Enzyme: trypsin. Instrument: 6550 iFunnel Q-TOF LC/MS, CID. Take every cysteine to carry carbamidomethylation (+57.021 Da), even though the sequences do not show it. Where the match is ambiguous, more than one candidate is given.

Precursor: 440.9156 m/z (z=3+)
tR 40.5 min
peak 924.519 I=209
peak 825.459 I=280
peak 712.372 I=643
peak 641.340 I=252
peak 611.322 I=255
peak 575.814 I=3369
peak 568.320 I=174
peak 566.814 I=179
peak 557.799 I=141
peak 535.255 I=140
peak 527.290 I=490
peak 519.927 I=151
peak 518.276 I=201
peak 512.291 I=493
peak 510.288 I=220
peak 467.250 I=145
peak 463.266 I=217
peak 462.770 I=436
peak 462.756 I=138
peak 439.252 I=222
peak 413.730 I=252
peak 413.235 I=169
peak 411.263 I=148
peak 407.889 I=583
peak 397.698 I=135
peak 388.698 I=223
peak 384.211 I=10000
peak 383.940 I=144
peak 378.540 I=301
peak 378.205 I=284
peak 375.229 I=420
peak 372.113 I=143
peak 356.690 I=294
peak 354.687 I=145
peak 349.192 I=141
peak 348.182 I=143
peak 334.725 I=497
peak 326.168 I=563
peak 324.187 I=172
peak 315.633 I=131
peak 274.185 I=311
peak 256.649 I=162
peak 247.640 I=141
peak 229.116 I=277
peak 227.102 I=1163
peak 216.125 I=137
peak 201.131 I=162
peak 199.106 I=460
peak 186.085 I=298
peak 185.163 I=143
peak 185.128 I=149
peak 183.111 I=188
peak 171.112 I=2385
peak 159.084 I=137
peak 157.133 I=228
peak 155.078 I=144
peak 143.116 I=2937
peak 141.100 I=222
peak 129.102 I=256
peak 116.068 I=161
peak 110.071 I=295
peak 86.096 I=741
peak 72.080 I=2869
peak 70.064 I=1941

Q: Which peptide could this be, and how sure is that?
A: VAPEVIAEHTVR, 99%

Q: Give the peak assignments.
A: 274.19 [y2], 375.23 [y3], 512.29 [y4], 256.65 [y4(2+)], 641.34 [y5], 712.37 [y6], 356.69 [y6(2+)], 825.46 [y7], 413.24 [y7(2+)], 924.52 [y8], 462.77 [y8(2+)], 527.29 [y9(2+)], 575.81 [y10(2+)], 384.21 [y10(3+)], 611.32 [y11(2+)], 407.89 [y11(3+)], 171.11 [b2], 348.18 [y6-17(2+)], 518.28 [y9-18(2+)], 566.81 [y10-18(2+)], 143.12 [a2], 157.13 [int. IA-28], 185.13 [int. IA], 199.11 [int. PE-28], 227.10 [int. PE], 229.12 [int. EV], 326.17 [int. PEV], 439.25 [int. PEVI], 510.29 [int. PEVIA], 70.06 [imm(P)], 72.08 [imm(V)], 86.10 [imm(L/I)], 110.07 [imm(H)]